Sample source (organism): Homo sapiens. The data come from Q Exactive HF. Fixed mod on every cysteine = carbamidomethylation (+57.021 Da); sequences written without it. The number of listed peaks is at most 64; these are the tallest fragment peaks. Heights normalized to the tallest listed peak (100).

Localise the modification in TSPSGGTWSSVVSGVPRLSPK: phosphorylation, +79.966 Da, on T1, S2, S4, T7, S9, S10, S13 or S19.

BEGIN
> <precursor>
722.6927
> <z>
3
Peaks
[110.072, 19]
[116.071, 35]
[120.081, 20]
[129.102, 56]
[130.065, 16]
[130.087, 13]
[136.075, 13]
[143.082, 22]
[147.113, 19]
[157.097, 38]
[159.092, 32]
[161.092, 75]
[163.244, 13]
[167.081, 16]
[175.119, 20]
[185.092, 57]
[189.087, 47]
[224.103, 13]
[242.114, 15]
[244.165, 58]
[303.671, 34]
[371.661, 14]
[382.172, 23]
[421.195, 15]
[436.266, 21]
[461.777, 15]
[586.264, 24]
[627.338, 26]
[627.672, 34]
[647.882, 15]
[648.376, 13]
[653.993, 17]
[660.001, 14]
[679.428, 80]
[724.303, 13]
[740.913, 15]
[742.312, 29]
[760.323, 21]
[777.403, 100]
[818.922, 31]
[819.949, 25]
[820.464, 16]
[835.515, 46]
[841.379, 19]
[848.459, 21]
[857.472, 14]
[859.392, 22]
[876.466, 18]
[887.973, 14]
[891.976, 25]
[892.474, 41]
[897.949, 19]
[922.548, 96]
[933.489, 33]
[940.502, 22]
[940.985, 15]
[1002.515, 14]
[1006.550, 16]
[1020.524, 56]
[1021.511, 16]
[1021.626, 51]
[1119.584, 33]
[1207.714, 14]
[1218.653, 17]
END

For y6 at 777.403, y7 at 876.466 and y8 at 933.489, S19 gives a match and placement on S13 gives none. The modification must be on S19, not on S10, to fit y6 at 777.403, y8 at 933.489 and y9 at 1020.524. The fragment evidence, y6 at 777.403, y8 at 933.489 and y9 at 1020.524, agrees with S19 but not with S9. The position is S19, as in TSPSGGTWSSVVSGVPRLS(+79.97)PK.

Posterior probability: 0.99
Assigned peaks: 129.102 y1-H2O, 130.087 y1-NH3, 147.113 y1, 157.097 y3-H3PO4(2+), 159.092 imm W, 161.092 a2, 167.081 internal-SP-H2O, 185.092 internal-SP, 189.087 b2, 224.103 internal-PSG-H2O, 242.114 internal-PSG, 244.165 y2, 461.777 y9-H3PO4(2+), 586.264 internal-PSGGTW, 647.882 y13-H3PO4(2+), 648.376 y13-H3PO4(2+) iso1, 660.001 y19(3+), 679.428 y6-H3PO4, 740.913 y14-H3PO4(2+), 777.403 y6, 819.949 y16-H3PO4(2+), 820.464 y16-H3PO4(2+) iso1, 835.515 y8-H3PO4, 848.459 y17-H3PO4(2+), 876.466 y7, 891.976 y18-H3PO4(2+), 892.474 y18-H3PO4(2+) iso1, 922.548 y9-H3PO4, 933.489 y8, 940.502 y19-H3PO4(2+), 1002.515 y9-H2O, 1020.524 y9, 1021.511 y9 iso1, 1021.626 y10-H3PO4, 1119.584 y10, 1207.714 y12-H3PO4, 1218.653 y11